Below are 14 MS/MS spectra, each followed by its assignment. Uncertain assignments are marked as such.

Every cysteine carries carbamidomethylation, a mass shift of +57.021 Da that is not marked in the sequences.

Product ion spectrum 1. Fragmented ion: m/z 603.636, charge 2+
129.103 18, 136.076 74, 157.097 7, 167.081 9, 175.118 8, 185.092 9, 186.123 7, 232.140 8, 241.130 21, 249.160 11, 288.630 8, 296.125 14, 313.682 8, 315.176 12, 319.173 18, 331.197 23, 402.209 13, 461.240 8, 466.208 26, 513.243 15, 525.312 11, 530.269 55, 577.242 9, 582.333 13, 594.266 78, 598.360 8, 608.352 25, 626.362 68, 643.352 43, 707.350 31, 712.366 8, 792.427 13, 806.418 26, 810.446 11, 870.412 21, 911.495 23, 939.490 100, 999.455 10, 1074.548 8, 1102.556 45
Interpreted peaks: none made
Putative IDs: no reliable match

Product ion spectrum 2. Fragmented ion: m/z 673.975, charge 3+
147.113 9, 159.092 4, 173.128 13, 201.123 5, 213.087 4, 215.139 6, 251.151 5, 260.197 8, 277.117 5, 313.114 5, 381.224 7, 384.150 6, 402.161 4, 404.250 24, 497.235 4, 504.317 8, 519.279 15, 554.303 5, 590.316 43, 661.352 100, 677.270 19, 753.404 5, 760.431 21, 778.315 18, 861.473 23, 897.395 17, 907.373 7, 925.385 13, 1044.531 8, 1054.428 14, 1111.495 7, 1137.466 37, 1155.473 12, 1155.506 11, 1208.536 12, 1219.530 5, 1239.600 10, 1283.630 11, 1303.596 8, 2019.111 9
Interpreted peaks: none made
Putative IDs: not identified

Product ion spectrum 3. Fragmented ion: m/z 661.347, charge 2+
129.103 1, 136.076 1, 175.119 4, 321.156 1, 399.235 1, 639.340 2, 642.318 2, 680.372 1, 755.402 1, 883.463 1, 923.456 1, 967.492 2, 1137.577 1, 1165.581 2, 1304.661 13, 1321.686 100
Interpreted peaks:
175.119: y1 +R
1165.581: y9
321.156: y2-NH3
967.492: b8-NH3
1321.686: precursor
136.076: imm. Y
Putative IDs:
  RMWAVRSPYR (tentative)

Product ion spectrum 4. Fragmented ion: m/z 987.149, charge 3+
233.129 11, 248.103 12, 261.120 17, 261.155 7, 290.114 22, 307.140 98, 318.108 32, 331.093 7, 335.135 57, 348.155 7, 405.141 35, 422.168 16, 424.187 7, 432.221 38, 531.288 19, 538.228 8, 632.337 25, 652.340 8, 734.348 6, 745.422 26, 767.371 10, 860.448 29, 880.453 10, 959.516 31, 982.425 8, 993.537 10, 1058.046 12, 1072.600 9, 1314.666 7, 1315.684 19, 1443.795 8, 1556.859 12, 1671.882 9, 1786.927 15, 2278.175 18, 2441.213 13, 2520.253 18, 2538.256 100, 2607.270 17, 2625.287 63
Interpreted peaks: none made
Putative IDs: unidentified

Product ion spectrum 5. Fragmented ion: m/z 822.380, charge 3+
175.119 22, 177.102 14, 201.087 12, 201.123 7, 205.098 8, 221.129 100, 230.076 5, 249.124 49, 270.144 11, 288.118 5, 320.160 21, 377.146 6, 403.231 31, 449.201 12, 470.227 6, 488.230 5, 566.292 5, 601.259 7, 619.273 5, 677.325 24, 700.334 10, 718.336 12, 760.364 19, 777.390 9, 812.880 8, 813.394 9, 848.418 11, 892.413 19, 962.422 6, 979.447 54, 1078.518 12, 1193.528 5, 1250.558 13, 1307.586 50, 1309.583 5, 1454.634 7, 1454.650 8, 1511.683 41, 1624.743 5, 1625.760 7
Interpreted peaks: none made
Putative IDs: unidentified

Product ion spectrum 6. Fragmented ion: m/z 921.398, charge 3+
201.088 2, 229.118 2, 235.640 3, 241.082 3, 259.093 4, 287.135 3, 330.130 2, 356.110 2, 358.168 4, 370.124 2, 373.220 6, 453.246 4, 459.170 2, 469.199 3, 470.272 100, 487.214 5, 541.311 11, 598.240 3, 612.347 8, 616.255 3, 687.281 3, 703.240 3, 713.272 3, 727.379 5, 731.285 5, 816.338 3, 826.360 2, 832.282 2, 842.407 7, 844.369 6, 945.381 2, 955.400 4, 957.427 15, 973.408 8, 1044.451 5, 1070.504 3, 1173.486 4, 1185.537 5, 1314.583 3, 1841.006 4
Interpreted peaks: none made
Putative IDs: not identified

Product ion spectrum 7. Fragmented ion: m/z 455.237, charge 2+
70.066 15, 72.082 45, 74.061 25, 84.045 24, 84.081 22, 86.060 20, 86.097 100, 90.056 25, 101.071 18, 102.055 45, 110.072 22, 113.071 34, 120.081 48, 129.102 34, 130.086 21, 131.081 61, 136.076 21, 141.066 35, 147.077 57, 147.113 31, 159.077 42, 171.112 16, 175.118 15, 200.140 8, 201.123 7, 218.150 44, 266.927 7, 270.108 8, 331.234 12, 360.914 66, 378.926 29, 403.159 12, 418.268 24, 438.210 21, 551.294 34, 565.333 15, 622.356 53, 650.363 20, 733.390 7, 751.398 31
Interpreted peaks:
147.113: y1 +K
218.150: y2 +A
331.234: y3 +I
418.268: y4 +S
565.333: y5 +F
622.356: y6 +G
751.398: y7 +E
159.077: b2 +GT
129.102: y1-H2O
130.086: y1-NH3
200.140: y2-H2O
201.123: y2-NH3
733.390: y7-H2O
141.066: b2-H2O
270.108: b3-H2O
131.081: a2
74.061: imm. T
84.045: imm. E-H2O
84.081: imm. K-NH3
86.097: imm. L/I
102.055: imm. E
120.081: imm. F
Putative IDs:
  GTEGFSIAK (firm)
Order taken from the database: G1-T2

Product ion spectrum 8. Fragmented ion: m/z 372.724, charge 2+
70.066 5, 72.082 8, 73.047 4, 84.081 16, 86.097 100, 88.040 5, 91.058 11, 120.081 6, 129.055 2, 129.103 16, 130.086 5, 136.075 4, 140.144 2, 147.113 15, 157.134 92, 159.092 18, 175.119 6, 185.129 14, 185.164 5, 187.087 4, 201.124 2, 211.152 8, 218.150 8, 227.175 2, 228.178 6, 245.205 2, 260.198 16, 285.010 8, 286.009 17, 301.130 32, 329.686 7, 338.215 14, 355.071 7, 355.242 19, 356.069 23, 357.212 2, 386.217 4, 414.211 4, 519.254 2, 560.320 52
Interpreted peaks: none made
Putative IDs: unassigned

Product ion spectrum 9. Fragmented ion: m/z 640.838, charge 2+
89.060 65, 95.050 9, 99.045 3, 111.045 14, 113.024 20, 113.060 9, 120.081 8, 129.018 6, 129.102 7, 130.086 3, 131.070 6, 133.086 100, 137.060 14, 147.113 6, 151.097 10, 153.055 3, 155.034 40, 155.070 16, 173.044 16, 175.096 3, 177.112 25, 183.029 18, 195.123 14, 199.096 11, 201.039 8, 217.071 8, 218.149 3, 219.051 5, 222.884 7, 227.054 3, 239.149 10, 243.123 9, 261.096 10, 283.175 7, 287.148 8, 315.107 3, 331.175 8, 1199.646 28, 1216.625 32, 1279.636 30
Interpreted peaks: none made
Putative IDs: unknown

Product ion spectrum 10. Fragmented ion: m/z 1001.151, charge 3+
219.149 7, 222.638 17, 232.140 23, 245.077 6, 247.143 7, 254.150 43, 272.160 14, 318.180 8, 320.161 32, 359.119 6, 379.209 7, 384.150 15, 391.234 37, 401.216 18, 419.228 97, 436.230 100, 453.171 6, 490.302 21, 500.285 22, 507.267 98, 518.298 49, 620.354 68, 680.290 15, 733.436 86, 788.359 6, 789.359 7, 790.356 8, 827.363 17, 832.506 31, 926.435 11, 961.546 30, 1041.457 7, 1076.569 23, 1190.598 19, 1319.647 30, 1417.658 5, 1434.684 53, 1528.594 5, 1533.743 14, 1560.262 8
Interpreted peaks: none made
Putative IDs: no confident match

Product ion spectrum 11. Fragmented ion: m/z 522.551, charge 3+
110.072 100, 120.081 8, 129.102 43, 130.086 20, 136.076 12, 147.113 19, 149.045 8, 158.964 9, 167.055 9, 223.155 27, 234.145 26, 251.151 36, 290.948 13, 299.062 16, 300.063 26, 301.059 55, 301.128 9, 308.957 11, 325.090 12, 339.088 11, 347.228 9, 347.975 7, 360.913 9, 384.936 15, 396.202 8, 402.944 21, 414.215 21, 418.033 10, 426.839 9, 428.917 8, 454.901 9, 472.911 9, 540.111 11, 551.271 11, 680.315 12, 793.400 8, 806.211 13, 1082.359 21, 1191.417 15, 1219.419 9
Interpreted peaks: none made
Putative IDs: not identified

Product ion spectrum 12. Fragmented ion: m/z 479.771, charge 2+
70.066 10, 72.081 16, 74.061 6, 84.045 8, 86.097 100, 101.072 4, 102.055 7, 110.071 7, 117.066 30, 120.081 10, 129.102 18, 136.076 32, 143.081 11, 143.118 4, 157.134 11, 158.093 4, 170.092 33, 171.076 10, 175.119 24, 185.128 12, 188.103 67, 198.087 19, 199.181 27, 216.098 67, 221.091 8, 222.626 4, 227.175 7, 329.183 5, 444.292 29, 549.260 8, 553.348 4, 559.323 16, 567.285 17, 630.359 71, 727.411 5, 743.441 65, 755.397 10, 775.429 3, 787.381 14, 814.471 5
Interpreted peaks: none made
Putative IDs: none found

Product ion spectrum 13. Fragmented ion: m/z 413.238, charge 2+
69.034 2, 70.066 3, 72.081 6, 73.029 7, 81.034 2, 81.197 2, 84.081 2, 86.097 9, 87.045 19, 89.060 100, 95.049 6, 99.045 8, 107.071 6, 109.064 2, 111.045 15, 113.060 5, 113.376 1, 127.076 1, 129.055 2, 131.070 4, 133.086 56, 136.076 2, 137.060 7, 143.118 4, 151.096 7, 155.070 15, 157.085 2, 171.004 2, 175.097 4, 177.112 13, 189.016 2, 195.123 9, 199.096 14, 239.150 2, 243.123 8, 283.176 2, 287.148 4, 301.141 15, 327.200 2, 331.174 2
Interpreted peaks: none made
Putative IDs: no reliable match

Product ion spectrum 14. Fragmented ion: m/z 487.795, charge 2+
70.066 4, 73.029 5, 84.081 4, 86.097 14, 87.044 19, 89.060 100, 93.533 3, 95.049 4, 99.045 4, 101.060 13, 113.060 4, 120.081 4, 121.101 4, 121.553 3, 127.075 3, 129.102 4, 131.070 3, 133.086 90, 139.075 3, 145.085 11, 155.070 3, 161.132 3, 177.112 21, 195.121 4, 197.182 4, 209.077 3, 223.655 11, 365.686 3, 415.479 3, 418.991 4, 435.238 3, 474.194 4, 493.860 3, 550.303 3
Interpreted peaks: none made
Putative IDs: unidentified

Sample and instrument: Organism of origin: Verticillium dahliae JR2. The proteins had been digested by trypsin. Run on Q Exactive HF. Where isotope peaks gave a fragment's charge, it was converted to its singly charged m/z.